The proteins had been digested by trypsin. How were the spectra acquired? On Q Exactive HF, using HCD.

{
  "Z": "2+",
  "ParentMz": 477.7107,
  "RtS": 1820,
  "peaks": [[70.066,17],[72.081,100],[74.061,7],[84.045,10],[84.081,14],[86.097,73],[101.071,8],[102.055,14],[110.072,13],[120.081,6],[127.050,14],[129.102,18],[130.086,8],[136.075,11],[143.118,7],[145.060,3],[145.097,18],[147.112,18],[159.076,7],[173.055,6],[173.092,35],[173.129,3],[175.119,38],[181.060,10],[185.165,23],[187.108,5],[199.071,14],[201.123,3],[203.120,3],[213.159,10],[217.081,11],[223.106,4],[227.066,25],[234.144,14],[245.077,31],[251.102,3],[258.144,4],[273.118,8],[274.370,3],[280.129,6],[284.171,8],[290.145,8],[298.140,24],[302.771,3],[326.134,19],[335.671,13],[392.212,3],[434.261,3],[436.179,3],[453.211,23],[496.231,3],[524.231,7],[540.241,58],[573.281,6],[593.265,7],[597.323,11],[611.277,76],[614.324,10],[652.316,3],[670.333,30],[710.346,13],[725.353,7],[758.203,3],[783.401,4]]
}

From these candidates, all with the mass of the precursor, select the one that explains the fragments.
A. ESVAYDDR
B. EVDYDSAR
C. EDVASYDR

Candidate C, EDVASYDR. Series b and y, matched ions: 3 for A, 2 for B and 7 for C.

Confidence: 99%
Peak assignments:
72.08,V immonium
84.05,E-H2O immonium
102.06,a1
136.08,Y immonium
159.08,AS internal
175.12,y1
217.08,a2
223.11,SY-CO internal
227.07,b2-H2O
245.08,b2
251.10,SY internal
258.14,VAS internal
273.12,y2-NH3
290.15,y2
326.13,b3-H2O
436.18,y3-NH3
453.21,y3
540.24,y4
593.27,y5-H2O
611.28,y5
710.35,y6